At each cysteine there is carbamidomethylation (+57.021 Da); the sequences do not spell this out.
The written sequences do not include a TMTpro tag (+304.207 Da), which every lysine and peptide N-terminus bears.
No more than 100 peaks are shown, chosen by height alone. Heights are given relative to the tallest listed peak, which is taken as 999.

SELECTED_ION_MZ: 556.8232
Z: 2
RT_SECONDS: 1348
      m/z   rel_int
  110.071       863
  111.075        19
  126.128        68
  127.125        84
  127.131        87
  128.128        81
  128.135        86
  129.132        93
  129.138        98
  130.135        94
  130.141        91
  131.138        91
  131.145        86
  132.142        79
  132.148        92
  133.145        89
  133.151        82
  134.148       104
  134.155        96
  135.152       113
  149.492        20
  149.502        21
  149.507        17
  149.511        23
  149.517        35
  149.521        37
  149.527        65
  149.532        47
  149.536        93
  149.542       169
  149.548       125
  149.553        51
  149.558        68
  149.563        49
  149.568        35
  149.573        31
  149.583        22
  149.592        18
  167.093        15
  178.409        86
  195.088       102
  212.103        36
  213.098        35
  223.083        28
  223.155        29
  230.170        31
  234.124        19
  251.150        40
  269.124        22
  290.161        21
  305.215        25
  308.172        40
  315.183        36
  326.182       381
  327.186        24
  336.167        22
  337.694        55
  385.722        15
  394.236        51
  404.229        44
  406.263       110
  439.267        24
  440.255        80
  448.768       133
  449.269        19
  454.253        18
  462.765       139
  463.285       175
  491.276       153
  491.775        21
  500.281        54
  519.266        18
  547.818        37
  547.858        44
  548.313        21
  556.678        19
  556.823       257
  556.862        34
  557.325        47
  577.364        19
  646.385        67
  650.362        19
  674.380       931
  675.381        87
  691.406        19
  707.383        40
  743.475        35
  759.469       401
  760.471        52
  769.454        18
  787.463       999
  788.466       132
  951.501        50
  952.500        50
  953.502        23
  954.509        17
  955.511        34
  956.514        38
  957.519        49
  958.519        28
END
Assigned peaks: b5 787.463 | b4 674.380 | imm(H) 110.071 | a5 759.469 | y3 326.182 | precursor++ 556.823 | b2 463.285 | b7++ 491.276 | b6++ 462.765 | b5 isotope 788.466 | tag reporter 135.152 | b1 406.263 | tag reporter 134.148 | internal-HG 195.088 | tag reporter 129.138 | tag reporter 134.155 | tag reporter 130.135 | tag reporter 129.132 | tag reporter 132.148 | tag reporter 130.141 | tag reporter 131.138 | tag reporter 133.145 | b4 isotope 675.381 | tag reporter 127.131 | tag reporter 128.135 | tag reporter 131.145 | tag reporter 127.125 | tag reporter 133.151 | tag reporter 128.128 | tag reporter 132.142 | tag reporter 126.128 | a4 646.385 | a5 isotope 760.471 | precursor++ isotope 557.325 | y7 707.383 | y3-H2O 308.172 | internal-LH 251.150 | precursor-H2O++ 547.818 | internal-PN 212.103 | internal-LH-CO 223.155 | whole tag 305.215 | y4 439.267 | y3 isotope 327.186 | internal-GPN 269.124 | precursor-NH3++ 548.313 | b7++ isotope 491.775 | y6 650.362 | imm(H) isotope 111.075 | b5-H2O 769.454 | internal-PNLHG 519.266 | b6-NH3++ 454.253 | internal-HG-CO 167.093
Shortlist:
1. TGPNLHGL, probability 0.98
Modified residues: only the fixed ones
Chemical formula: C43[13C]7H82N12[15N]2O14
Calculated mass: 1111.6310 Da
Matched intensity: 77%
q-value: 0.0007
Residues whose order the peaks leave open: P3-N4

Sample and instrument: The biological source of the sample is Homo sapiens. Experimental condition: strain: HCT116; material: cell lysate; extract: soluble fraction after 48-58 °C heat gradient; multiplexed treatments: water control, O-acetyl-ADP-ribose, ADP-ribose, nicotinamide, NAD, AMP (1 mM each). Digestion protease: trypsin. Spectra were recorded on Orbitrap Fusion Lumos using HCD fragmentation.